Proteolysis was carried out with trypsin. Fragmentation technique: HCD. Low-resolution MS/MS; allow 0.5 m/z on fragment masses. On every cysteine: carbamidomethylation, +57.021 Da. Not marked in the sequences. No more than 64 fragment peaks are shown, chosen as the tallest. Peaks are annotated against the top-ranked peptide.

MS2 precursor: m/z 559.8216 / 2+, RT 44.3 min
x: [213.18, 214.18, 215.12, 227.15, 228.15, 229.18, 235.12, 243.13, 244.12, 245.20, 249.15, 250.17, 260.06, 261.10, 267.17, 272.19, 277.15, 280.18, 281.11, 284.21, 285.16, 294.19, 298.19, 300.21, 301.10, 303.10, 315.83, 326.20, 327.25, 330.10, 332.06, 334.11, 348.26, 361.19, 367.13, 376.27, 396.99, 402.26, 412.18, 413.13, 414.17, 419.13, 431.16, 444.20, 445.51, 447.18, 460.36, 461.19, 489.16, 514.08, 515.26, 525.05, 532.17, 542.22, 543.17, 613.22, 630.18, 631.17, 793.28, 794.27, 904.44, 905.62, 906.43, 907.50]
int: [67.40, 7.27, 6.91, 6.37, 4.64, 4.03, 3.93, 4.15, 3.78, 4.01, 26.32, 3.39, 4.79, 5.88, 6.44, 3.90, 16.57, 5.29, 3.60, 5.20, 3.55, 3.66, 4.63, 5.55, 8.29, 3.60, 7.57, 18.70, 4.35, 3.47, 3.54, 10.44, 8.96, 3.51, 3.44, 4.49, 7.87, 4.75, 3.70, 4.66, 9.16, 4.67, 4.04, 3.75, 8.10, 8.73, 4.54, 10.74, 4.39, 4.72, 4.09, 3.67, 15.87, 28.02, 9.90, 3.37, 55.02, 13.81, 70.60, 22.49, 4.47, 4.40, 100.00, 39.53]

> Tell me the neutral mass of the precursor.
The m/z less the proton mass (1.00728), all multiplied by 2, is 1117.629 Da.

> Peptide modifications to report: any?
Nope.

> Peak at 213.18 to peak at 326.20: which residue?
The observed gap, 113.02, agrees with the residue mass of leucine or isoleucine (L/I), 113.08.

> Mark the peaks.
361.19 (y2), 630.18 (y5), 793.28 (y6), 906.43 (y7), 213.18 (b2), 326.20 (b3), 489.16 (b4), 444.20 (y3-18), 613.22 (y5-17), 298.19 (a3), 461.19 (a4), 542.22 (b5-18 or y4-17), 631.17 (y5 iso1), 794.27 (y6 iso1), 907.50 (y7 iso1)

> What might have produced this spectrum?
1) VILYAPTWR: 98%

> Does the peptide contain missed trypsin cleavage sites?
No missed sites.

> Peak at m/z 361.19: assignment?
For m/z 361.19, the assignment is y2: the last 2 residues (WR), charge 1+.